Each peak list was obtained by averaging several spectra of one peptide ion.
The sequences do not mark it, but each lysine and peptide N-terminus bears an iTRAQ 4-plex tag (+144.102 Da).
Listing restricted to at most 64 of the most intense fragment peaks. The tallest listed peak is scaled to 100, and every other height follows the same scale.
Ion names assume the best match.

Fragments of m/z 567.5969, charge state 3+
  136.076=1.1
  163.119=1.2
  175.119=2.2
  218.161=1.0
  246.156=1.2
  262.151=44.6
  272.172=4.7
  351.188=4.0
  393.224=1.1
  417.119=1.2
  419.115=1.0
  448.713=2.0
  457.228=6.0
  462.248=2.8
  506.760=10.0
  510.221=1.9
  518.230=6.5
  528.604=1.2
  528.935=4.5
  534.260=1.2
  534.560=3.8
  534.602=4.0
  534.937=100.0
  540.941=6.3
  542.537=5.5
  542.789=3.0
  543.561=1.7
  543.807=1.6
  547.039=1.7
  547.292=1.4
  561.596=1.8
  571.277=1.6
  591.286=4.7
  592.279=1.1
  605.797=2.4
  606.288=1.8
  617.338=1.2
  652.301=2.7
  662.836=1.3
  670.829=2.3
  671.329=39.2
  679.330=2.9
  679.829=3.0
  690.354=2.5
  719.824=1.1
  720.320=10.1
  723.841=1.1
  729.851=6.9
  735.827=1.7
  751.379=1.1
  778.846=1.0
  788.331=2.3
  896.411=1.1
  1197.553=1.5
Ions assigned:
175.12	y1
262.15	y2
351.19	y6++
457.23	y8++
506.76	y9++
571.28	y10++
246.16	b1
393.22	b2
788.33	b5
720.32	b11++
896.41	y8-NH3
448.71	y8-NH3++
605.80	y11-H3PO4++
679.33	y12-H3PO4++
462.25	b3-H3PO4
591.29	b4-H3PO4
690.35	b5-H3PO4
671.33	b11-H3PO4++
218.16	a1
534.94	parent-H3PO4+++
561.60	parent-H2O+++
652.30	int PDRAPD
606.29	y11-H3PO4++ iso1
679.83	y12-H3PO4++ iso1
Peptide: TFS[Phospho]EVPDRAPDSR 99%
Modifications: phosphorylation on S3
Intensity explained: 77%
Bond coverage: 8 of 12
Protein: Transmembrane protein 119 (Tmem119, Q8R138)
Protein's organism: Mus musculus
Stretches of unproven order: P6-D7, R8-D11

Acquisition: The material is from Mus musculus. Fragment ions were generated by HCD.